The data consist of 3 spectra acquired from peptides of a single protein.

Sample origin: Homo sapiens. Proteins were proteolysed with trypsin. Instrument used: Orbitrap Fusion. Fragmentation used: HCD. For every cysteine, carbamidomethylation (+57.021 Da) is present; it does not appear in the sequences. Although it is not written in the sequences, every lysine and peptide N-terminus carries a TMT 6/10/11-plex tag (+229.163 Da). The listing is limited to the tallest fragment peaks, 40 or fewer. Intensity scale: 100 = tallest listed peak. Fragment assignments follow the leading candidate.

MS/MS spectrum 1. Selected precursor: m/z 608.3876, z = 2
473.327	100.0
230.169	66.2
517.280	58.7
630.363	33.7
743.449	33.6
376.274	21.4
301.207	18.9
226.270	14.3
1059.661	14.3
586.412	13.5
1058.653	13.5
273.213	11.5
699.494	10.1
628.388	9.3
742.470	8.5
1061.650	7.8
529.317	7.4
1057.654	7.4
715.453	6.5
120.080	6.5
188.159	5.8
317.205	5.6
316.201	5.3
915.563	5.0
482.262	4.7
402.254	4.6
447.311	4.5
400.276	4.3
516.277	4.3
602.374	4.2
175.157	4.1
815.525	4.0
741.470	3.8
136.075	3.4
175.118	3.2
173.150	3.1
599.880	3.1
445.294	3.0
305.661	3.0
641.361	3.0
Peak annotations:
m/z 376.274: y1
m/z 473.327: y2
m/z 586.412: y3
m/z 699.494: y4
m/z 915.563: y6
m/z 301.207: b1
m/z 402.254: b2
m/z 517.280: b3
m/z 630.363: b4
m/z 743.449: b5
m/z 273.213: a1
m/z 602.374: a4
m/z 715.453: a5
m/z 599.880: precursor-NH3++
m/z 230.169: whole tag
Best match: ATDILPK 0.99

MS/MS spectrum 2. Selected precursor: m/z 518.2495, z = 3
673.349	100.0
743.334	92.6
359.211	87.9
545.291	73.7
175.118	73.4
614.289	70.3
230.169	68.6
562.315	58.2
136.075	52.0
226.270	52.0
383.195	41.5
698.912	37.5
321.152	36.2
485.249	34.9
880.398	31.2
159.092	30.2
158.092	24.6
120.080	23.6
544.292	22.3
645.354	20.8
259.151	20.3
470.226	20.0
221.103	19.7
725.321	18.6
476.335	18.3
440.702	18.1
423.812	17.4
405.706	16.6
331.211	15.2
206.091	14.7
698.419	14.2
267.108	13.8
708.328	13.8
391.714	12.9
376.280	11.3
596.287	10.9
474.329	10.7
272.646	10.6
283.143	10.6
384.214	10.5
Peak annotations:
m/z 175.118: y1
m/z 485.249: y3
m/z 614.289: y4
m/z 743.334: y5
m/z 880.398: y6
m/z 440.702: y6++
m/z 359.211: b1
m/z 545.291: b2
m/z 673.349: b3
m/z 405.706: b4++
m/z 470.226: b5++
m/z 158.092: y1-NH3
m/z 321.152: y2-NH3
m/z 596.287: y4-H2O
m/z 725.321: y5-H2O
m/z 645.354: a3
m/z 267.108: internal-HE
m/z 120.080: immonium F
m/z 136.075: immonium Y
m/z 159.092: immonium W
m/z 230.169: whole tag
Best match: EWQHEEFYR 0.99

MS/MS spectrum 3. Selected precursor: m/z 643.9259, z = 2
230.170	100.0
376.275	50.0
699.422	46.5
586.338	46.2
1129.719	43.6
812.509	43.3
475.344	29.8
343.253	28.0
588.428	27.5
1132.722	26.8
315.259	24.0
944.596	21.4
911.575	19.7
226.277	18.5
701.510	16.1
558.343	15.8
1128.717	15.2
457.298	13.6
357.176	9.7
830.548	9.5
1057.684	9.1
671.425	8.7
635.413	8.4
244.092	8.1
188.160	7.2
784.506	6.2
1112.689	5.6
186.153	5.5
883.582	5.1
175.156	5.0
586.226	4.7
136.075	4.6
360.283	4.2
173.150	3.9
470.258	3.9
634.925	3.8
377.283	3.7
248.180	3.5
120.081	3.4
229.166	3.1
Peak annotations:
m/z 376.275: y1
m/z 475.344: y2
m/z 588.428: y3
m/z 701.510: y4
m/z 830.548: y5
m/z 944.596: y6
m/z 343.253: b1
m/z 457.298: b2
m/z 586.338: b3
m/z 699.422: b4
m/z 812.509: b5
m/z 911.575: b6
m/z 315.259: a1
m/z 558.343: a3
m/z 671.425: a4
m/z 784.506: a5
m/z 883.582: a6
m/z 634.925: precursor-H2O++
m/z 635.413: precursor-NH3++
m/z 244.092: internal-NE
m/z 357.176: internal-NEL
m/z 470.258: internal-NELL
m/z 230.170: whole tag
Best match: LNELLVK 0.99

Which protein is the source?
Heat shock protein 75 kDa, mitochondrial (TRAP1, Q12931).

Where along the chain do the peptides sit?
EWQHEEFYR (308-316), ATDILPK (376-382), LNELLVK (693-699).

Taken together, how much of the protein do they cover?
Residues covered: 23; residues in the protein: 704; coverage: 3%.